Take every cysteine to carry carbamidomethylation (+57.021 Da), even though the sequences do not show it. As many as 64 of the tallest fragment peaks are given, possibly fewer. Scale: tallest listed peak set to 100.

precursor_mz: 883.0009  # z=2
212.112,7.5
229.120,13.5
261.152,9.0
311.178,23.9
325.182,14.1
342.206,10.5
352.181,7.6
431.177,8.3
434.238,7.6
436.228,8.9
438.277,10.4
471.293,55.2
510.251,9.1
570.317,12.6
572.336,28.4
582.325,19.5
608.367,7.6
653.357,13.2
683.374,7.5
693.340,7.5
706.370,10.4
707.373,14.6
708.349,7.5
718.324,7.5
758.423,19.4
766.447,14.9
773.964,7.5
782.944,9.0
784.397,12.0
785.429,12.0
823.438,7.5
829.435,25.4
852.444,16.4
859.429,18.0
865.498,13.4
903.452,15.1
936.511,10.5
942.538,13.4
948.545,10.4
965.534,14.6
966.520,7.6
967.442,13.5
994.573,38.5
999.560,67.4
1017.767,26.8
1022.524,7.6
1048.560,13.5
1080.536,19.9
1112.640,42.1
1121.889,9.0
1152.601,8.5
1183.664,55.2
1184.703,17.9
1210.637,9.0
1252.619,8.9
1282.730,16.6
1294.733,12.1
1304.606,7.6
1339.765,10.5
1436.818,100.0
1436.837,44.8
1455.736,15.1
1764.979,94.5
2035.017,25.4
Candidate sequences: {"LSQPGVAIGLAWTPLGGK": "99%"}
Monoisotopic mass: 1763.9934 Da
Precursor error: -3.5 ppm
Explained intensity: 40%
Cleavages seen: 12 of 17
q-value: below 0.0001
Measured neutral mass: 1763.987 Da
Order not fixed by the main ion series: L1-S2, L10-A11, P14-L15, G16-K18
Fragment matches: 261.15 -> y3 | 471.29 -> y5 | 572.34 -> y6 | 758.42 -> y7 | 942.54 -> y9 | 999.56 -> y10 | 1112.64 -> y11 | 1183.66 -> y12 | 1282.73 -> y13 | 1339.77 -> y14 | 1436.82 -> y15 | 782.94 -> y16^2 | 582.33 -> b6 | 653.36 -> b7 | 766.45 -> b8 | 1294.73 -> b13

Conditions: Protease: trypsin.